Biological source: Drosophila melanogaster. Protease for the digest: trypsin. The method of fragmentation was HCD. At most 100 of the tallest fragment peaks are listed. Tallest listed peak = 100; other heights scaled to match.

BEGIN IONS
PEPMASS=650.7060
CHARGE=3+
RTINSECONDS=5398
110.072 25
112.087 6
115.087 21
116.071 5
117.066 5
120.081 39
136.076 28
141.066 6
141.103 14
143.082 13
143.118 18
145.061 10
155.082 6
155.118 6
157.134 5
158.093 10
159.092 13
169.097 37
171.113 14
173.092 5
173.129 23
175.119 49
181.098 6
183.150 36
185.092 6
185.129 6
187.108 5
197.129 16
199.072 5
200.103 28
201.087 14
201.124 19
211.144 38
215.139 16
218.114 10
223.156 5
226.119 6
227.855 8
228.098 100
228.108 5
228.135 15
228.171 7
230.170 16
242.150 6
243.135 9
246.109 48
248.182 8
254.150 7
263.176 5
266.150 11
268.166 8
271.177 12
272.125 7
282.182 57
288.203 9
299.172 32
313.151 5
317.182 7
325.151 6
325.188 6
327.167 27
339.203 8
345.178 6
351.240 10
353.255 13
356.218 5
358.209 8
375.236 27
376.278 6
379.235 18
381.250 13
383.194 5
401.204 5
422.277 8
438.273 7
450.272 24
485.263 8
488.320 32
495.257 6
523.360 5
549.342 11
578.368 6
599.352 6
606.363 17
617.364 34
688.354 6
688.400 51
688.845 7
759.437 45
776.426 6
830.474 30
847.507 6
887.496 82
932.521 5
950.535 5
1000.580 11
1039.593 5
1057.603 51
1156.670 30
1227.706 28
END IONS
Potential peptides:
1. SGTVPAPLAVGLGAAAELSLR, probability 99%
Modifications: none
Calculated mass: 1949.0946 Da
Precursor mass error: +0.8 ppm
Cleavages seen: 16 of 20
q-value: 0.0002
Protein match: Cysteine desulfurase, mitochondrial (Nfs1, Q9VKD3)
Annotation: 228.098 -> b3-18 | 887.496 -> y9 | 282.182 -> internal-APL | 1057.603 -> y11 | 688.400 -> y6 | 175.119 -> y1 | 246.109 -> b3 | 759.437 -> y7 | 211.144 -> internal-PL | 169.097 -> internal-PA | 183.150 -> internal-PL-28 | 617.364 -> y5 | 488.320 -> y4 | 299.172 -> internal-GLGA | 830.474 -> y8 | 1156.670 -> y12 | 1227.706 -> y13 | 200.103 -> internal-GAA | 375.236 -> y3 | 327.167 -> b4-18 | 450.272 -> internal-PAPLA | 173.129 -> internal-TV-28 | 115.087 -> internal-AA-28 | 201.124 -> internal-TV | 379.235 -> internal-PAPL | 143.118 -> internal-AV-28 | 215.139 -> internal-EL-28 | 197.129 -> internal-VP | 228.135 -> internal-AVG | 171.113 -> internal-AV | 141.103 -> internal-PA-28 | 201.087 -> internal-AE | 143.082 -> internal-AA | 381.250 -> internal-PLAV | 271.177 -> y2-17 | 266.150 -> internal-PAP | 1000.580 -> y10 | 549.342 -> internal-PAPLAV | 158.093 -> y1-17 | 218.114 -> a3 | 145.061 -> b2 | 243.135 -> internal-EL | 288.203 -> y2 | 358.209 -> y3-17 | 268.166 -> internal-VPA | 272.125 -> internal-AAE | 438.273 -> internal-PLAVG | 317.182 -> a4 | 495.257 -> b6-18 | 242.150 -> internal-LGA | 599.352 -> y5-18 | 185.129 -> internal-LA | 345.178 -> b4 | 776.426 -> b9-18 | 112.087 -> Imm-R-17 | 157.134 -> internal-LA-28 | 950.535 -> b11 | 117.066 -> a2 | 173.092 -> internal-AE-28 | 1039.593 -> y11-18 | 932.521 -> b11-18 | 401.204 -> internal-AELS